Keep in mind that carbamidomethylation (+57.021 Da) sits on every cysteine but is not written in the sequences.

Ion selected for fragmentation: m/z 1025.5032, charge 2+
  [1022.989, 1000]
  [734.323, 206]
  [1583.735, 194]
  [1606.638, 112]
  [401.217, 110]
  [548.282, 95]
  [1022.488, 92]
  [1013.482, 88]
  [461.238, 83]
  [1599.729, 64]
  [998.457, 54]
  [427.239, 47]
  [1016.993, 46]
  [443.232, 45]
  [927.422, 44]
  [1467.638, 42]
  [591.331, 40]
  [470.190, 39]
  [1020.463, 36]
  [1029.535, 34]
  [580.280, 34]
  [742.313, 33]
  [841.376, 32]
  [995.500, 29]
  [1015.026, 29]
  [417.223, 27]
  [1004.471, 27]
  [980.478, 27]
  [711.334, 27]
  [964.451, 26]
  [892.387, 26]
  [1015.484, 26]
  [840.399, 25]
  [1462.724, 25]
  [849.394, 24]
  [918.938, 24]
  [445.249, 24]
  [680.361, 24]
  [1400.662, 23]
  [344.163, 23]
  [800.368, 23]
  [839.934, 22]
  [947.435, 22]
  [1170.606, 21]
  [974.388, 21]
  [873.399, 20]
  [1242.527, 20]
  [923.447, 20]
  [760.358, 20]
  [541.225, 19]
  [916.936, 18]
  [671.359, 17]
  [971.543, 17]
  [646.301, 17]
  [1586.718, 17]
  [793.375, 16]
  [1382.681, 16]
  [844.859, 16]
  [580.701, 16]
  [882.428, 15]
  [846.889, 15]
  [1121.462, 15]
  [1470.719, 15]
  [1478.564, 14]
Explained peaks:
y4: 417.223
y5 +Y: 580.280
y9: 980.478
y14: 1462.724
b15: 1470.719
b8-17: 742.313
precursor-17(2+): 1016.993
Potential peptides:
- TIGQGMGNPLTSELAYGANR (60%)
- something unlisted (40%)

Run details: Material from Arabidopsis thaliana was analysed. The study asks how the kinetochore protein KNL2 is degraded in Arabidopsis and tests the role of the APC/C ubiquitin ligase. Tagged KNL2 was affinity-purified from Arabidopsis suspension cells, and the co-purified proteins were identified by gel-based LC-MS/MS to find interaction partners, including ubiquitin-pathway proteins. The sample: extract: IgG bead affinity purification, in-gel tryptic digest. enzyme=trypsin. MS used: maXis.